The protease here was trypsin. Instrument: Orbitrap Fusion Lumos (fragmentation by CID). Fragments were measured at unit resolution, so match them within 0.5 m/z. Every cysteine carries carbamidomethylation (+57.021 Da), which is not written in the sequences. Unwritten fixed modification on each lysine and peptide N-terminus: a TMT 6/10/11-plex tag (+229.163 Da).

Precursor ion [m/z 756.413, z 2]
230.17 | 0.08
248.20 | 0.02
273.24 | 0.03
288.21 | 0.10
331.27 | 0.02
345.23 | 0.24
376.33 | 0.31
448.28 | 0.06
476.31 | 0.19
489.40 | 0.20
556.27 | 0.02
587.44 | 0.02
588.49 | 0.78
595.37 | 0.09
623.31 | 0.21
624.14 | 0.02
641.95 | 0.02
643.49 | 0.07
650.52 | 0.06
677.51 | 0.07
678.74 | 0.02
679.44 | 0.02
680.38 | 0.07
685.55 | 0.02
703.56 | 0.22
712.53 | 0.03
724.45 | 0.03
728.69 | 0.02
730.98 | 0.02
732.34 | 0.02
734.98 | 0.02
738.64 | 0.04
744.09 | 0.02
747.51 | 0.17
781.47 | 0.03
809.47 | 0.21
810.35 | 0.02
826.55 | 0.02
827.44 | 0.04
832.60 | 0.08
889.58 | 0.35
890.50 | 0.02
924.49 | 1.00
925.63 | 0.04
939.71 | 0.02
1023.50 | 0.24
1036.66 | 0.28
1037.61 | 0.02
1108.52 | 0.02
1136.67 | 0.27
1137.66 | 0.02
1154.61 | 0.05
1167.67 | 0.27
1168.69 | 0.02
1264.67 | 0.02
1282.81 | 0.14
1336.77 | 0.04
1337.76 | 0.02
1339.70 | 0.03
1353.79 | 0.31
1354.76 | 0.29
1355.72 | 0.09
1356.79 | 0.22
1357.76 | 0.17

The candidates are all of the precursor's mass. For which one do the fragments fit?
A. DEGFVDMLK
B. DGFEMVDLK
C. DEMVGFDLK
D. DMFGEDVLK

(D)

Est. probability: 99%
Interpreted peaks:
| m/z | ion |
|---|---|
| 376.33 | y1 |
| 489.40 | y2 |
| 588.49 | y3 |
| 703.56 | y4 |
| 832.60 | y5 |
| 889.58 | y6 |
| 1036.66 | y7 |
| 1167.67 | y8 |
| 345.23 | b1 |
| 476.31 | b2 |
| 623.31 | b3 |
| 680.38 | b4 |
| 809.47 | b5 |
| 924.49 | b6 |
| 1023.50 | b7 |
| 1136.67 | b8 |
| 685.55 | y4-H2O |
| 448.28 | a2 |
| 595.37 | a3 |
| 781.47 | a5 |
| 747.51 | precursor-H2O^2+ |
| 624.14 | b3 isotope |
| 810.35 | b5 isotope |
| 890.50 | y6 isotope |
| 925.63 | b6 isotope |
| 1037.61 | y7 isotope |
| 1137.66 | b8 isotope |
| 1168.69 | y8 isotope |